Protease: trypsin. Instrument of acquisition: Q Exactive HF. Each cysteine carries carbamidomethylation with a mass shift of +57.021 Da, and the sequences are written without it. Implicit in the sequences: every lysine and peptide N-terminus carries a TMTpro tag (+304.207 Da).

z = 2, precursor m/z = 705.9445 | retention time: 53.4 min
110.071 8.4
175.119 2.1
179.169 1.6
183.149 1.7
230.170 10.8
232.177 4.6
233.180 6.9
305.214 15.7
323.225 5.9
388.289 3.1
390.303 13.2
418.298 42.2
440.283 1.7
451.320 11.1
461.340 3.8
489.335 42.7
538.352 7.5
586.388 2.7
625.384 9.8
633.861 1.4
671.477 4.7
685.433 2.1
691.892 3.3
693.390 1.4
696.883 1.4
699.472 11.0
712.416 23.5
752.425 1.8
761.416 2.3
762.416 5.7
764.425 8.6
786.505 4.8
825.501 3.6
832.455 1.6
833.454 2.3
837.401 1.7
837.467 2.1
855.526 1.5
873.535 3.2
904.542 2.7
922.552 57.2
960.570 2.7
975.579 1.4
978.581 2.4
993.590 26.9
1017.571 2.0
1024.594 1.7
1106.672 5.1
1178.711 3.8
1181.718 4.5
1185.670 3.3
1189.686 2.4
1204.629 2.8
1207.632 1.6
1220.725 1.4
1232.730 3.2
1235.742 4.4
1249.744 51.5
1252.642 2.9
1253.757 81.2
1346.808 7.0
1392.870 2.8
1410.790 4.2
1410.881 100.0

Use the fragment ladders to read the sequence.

The neutral mass of the precursor (m/z 705.9445, 2+) is 1409.874 Da.

With water plus a proton (19.018) as the starting point, the y ladder from the C-terminus reads:
y1 451.320: +432.302 = K(+304.21)
y2 538.352: +87.032 = S
y3 625.384: +87.032 = S
y4 712.416: +87.032 = S
y5 825.501: +113.085 = L/I
y6 922.552: +97.051 = P
y7 993.590: +71.038 = A
Step from the last y ion to MH+: 417.29 = L/I with the terminal +304.21

Beginning at a proton (1.007), read the b ions from the N-terminus:
b1 418.298: +417.291 = L/I with the terminal +304.21
b2 489.335: +71.037 = A
b3 586.388: +97.053 = P
b4 699.472: +113.084 = L/I
b5 786.505: +87.033 = S
b6 873.535: +87.030 = S
b7 960.570: +87.035 = S
Beyond the last b ion, up to the whole peptide (MH+, less water): 432.30 = K(+304.21)

Answer: the peptide is LAPISSSK, with calculated mass 1409.874 Da. The steps do not tell L from I, so the letters chosen there are not shown by the ladders.

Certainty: near certain, 99%
Fragment annotation:
- whole tag, 305.214
- a1, 390.303
- b1, 418.298
- y1, 451.320
- a2, 461.340
- b2, 489.335
- y2, 538.352
- b3, 586.388
- y3, 625.384
- a4, 671.477
- b4, 699.472
- y4, 712.416
- b5, 786.505
- y5, 825.501
- b6-H2O, 855.526
- b6, 873.535
- y6-H2O, 904.542
- y6, 922.552
- b7, 960.570
- y7-H2O, 975.579
- y7, 993.590
- precursor, 1410.881